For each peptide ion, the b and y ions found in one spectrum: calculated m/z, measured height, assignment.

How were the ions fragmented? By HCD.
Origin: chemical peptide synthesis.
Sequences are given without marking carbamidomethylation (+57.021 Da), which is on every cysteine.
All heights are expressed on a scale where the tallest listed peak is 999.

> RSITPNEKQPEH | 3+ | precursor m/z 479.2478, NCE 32
156.077; 999 y1+
255.619; 20 y4++
285.119; 60 y2+
319.666; 90 y5++
357.224; 240 b3+
382.172; 589 y3+
384.188; 30 y6++
399.709; 20 b7++
458.272; 949 b4+
489.736; 210 y8++
510.231; 80 y4+
527.786; 340 b9++
576.312; 50 b10++
638.326; 150 y5+
640.833; 270 b11++
669.368; 290 b6+
767.368; 70 y6+
798.410; 350 b7+
881.411; 80 y7+
926.505; 150 b8+
978.464; 40 y8+
1054.564; 60 b9+

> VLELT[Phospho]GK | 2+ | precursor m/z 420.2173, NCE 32
147.113; 380 y1+
204.134; 739 y2+
213.160; 999 b2+
342.202; 90 b3+
370.683; 60 y6++
385.148; 100 y3+
498.232; 200 y4+
627.275; 529 y5+
740.359; 789 y6+

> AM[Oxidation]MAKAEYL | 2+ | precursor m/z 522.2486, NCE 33
132.102; 999 y1+
219.080; 999 b2+
295.165; 739 y2+
350.120; 460 b3+
375.170; 80 b7++
421.157; 220 b4+
495.245; 40 y4+
549.252; 80 b5+
620.289; 220 b6+
623.340; 360 y5+
749.332; 859 b7+
825.417; 839 y7+
912.395; 180 b8+

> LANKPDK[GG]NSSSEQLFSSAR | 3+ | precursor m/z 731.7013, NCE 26
175.119; 80 y1+
185.128; 200 b2+
246.156; 40 y2+
299.171; 140 b3+
333.188; 140 y3+
404.719; 40 y7++
420.220; 400 y4+
427.266; 100 b4+
498.267; 40 b8++
541.783; 90 b9++
567.289; 999 y5+
585.299; 150 b10++
599.789; 40 y11++
628.815; 90 b11++
639.346; 80 b6+
656.810; 30 y12++
680.373; 609 y6+
693.336; 250 b12++
757.366; 400 b13++
777.879; 90 y13++
808.431; 480 y7+
813.908; 350 b14++
881.484; 60 b7+
883.919; 569 y15++
887.442; 110 b15++
930.958; 30 b16++
937.474; 220 y8+
947.966; 120 y16++
995.527; 60 b8+
1004.988; 200 y17++
1024.506; 360 y9+
1040.506; 140 y18++
1082.559; 40 b9+
1111.538; 200 y10+
1169.591; 40 b10+
1198.570; 110 y11+
1312.613; 50 y12+
1385.666; 40 b12+

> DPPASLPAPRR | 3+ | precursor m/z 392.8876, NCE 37
175.119; 849 y1+
213.087; 210 b2+
214.640; 50 y3++
250.159; 20 y4++
298.685; 679 y5++
310.140; 40 b3+
331.220; 20 y2+
355.227; 120 y6++
398.743; 180 y7++
428.273; 190 y3+
434.262; 519 y8++
482.788; 759 y9++
499.310; 110 y4+
596.363; 999 y5+
709.447; 50 y6+
796.479; 170 y7+
867.516; 130 y8+

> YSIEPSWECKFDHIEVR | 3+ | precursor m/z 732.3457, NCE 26
175.119; 60 y1+
251.103; 150 b2+
274.187; 60 y2+
364.187; 20 b3+
493.229; 80 b4+
516.314; 20 y4+
653.373; 50 y5+
666.822; 20 y10++
759.862; 30 y11++
768.400; 30 y6+
803.378; 80 y12++
851.904; 999 y13++
915.468; 40 y7+
916.425; 190 y14++
972.967; 130 y15++
1016.483; 150 y16++
1203.594; 30 y9+
1332.636; 40 y10+

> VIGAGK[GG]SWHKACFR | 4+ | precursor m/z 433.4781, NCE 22
213.160; 80 b2+
341.179; 10 y5++
409.708; 20 y6++
445.224; 20 y9+++
464.231; 80 y10+++
487.910; 130 y11+++
502.748; 10 y7++
506.918; 999 y12+++
544.612; 190 y13+++
546.264; 60 y8++
553.255; 20 y4+
667.333; 30 y9++
681.350; 10 y5+
695.844; 170 y10++
731.362; 30 y11++
759.873; 60 y12++

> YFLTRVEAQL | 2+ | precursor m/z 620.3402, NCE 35
132.102; 130 y1+
260.160; 40 y2+
311.139; 350 b2+
424.223; 10 b3+
455.245; 20 b7++
490.764; 20 b8++
681.372; 120 b5+
715.410; 70 y6+
780.440; 70 b6+
816.457; 420 y7+
909.483; 470 b7+
929.541; 999 y8+
980.520; 320 b8+
1076.610; 200 y9+
1108.579; 150 b9+

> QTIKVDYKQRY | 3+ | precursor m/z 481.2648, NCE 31
182.081; 70 y1+
230.114; 30 b2+
297.672; 200 y4++
338.182; 40 y2+
343.198; 70 b3+
379.203; 999 y5++
436.717; 60 y6++
466.241; 569 y3+
486.251; 80 y7++
550.298; 190 y8++
594.336; 200 y4+
606.840; 110 y9++
657.364; 50 y10++
685.388; 50 b6+
757.399; 60 y5+
872.426; 60 y6+
971.495; 40 y7+

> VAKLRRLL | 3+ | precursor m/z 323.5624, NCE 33
132.102; 21 y1+
171.113; 10 b2+
245.186; 10 y2+
279.198; 31 y4++
335.740; 41 y5++
399.787; 144 y6++
401.287; 41 y3+
435.306; 999 y7++
557.388; 10 y4+
670.472; 10 y5+

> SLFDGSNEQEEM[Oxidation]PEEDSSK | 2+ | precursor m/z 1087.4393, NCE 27
147.113; 30 y1+
201.123; 140 b2+
234.145; 60 y2+
321.177; 130 y3+
348.192; 40 b3+
436.204; 180 y4+
463.219; 50 b4+
565.246; 120 y5+
607.272; 30 b6+
694.289; 30 y6+
721.315; 30 b7+
791.342; 999 y7+
850.358; 80 b8+
856.334; 40 y15++
913.847; 30 y16++
938.377; 270 y8+
978.416; 80 b9+
987.381; 190 y17++
1067.420; 200 y9+
1107.459; 50 b10+
1196.462; 230 y10+
1236.501; 70 b11+
1324.521; 160 y11+
1383.537; 80 b12+
1453.563; 100 y12+
1567.606; 100 y13+
1654.638; 50 y14+
1711.660; 60 y15+
1826.687; 60 y16+

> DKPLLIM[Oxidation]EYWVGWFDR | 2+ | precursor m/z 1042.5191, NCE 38
175.119; 999 y1+
244.129; 191 b2+
290.146; 101 y2+
341.182; 79 b3+
437.214; 236 y3+
454.266; 79 b4+
567.350; 135 b5+
623.294; 168 y4+
680.315; 853 y5+
680.434; 45 b6+
779.383; 460 y6+
920.958; 22 y14++
965.463; 629 y7+
1128.526; 640 y8+
1257.569; 595 y9+
1404.604; 180 y10+
1517.688; 90 y11+
1630.772; 45 y12+